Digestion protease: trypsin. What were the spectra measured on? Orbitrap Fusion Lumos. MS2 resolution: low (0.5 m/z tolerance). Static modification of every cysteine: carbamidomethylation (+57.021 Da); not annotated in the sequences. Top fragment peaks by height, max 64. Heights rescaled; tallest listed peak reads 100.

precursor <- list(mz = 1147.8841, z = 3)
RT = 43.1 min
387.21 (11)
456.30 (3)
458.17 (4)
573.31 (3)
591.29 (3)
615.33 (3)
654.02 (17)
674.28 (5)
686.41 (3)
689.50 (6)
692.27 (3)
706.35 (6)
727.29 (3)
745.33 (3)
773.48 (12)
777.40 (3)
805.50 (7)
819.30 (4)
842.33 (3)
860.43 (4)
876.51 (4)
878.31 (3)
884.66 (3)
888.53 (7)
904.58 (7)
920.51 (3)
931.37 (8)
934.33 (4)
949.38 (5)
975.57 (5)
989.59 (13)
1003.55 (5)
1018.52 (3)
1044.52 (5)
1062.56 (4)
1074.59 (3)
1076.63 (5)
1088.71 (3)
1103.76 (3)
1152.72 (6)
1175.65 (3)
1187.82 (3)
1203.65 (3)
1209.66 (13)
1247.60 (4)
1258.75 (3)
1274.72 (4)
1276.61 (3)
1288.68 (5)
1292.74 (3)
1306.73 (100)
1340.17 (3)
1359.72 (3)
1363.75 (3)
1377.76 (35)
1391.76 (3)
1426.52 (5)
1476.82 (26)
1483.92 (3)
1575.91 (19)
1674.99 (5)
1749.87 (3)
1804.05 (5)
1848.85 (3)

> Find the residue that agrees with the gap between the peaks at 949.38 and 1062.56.
The step is 113.18; leucine or isoleucine (L/I) has residue mass 113.08 and matches it.

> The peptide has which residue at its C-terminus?
R, that is, arginine.

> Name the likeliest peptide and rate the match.
ECDADTADAIVDSFKEVVVAPGYTDSALDVLR, probability 99%

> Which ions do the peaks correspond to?
458.17 [b4-H2O], 573.31 [b5-H2O], 591.29 [b5], 615.33 [y5], 654.02 [y12 2+], 674.28 [b6-H2O], 686.41 [y6], 689.50 [y13 2+], 692.27 [b6], 745.33 [b7-H2O], 773.48 [y7], 878.31 [b8], 884.66 [b16 2+], 888.53 [y8], 931.37 [b9-H2O], 949.38 [b9], 989.59 [y9], 1044.52 [b10-H2O], 1062.56 [b10], 1074.59 [y20-H2O 2+], 1152.72 [y10], 1209.66 [y11], 1276.61 [b12], 1288.68 [y12-H2O], 1306.73 [y12], 1340.17 [y25 2+], 1359.72 [y13-H2O], 1377.76 [y13], 1426.52 [y27 2+], 1476.82 [y14], 1483.92 [y28 2+], 1575.91 [y15], 1674.99 [y16], 1749.87 [b16-H2O], 1804.05 [y17], 1848.85 [b17-H2O]

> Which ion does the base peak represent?
The signal at m/z 1306.73 corresponds to y12, namely the last 12 residues (PGYTDSALDVLR), charge 1+.

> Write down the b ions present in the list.
b5, b6, b8, b9, b10, b12 and b16.

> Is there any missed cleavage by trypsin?
Cleavage did not occur after K15; the total is 1.

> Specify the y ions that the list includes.
y5, y6, y7, y8, y9, y10, y11, y12, y13, y14, y15, y16, y17, y25, y27 and y28.